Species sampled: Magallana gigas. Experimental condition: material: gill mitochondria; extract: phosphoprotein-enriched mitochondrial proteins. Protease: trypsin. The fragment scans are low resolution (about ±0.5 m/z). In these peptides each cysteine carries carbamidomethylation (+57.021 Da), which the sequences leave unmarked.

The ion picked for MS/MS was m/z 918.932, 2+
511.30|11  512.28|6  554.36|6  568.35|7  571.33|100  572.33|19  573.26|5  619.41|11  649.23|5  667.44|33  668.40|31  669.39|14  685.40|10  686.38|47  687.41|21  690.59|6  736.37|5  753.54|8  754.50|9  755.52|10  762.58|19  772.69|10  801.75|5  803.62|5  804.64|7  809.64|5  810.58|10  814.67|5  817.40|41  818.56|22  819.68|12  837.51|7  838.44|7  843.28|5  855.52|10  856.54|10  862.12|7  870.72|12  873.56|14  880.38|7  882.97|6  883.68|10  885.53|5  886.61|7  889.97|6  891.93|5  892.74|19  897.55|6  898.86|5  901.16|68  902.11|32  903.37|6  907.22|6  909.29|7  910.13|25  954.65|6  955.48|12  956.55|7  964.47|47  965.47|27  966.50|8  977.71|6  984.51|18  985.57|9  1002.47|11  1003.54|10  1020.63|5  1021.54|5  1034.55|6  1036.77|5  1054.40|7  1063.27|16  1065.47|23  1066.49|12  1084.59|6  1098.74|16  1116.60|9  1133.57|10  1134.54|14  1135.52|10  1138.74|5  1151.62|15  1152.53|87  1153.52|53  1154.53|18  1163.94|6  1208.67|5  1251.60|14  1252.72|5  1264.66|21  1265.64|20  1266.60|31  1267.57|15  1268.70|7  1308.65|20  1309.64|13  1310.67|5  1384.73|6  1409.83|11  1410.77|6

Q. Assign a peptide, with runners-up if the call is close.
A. EALNTGVSTFMDPQGNR
Reliability: 99%

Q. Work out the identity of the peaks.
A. b5-H2O (511.30), y5-NH3 (554.36), b6-H2O (568.35), y5 (571.33), y5 isotope (572.33), b7-H2O (667.44), b7 (685.40), y6 (686.38), y6 isotope (687.41), b8-H2O (754.50), y14 2+ (762.58), y7 (817.40), y7 isotope (818.56), b9-H2O (855.52), b9 (873.56), precursor-H2O 2+ (910.13), y8 (964.47), y8 isotope (965.47), b10-H2O (1002.47), b10 (1020.63), y9 (1065.47), y9 isotope (1066.49), b11-H2O (1133.57), b11-NH3 or y10-H2O (1134.54), b11 (1151.62), y10 (1152.53), y10 isotope (1153.52), y11 (1251.60), y11 isotope (1252.72), b12 (1266.60), b12 isotope (1267.57), y12 (1308.65), y12 isotope (1309.64), y13 (1409.83), y13 isotope (1410.77)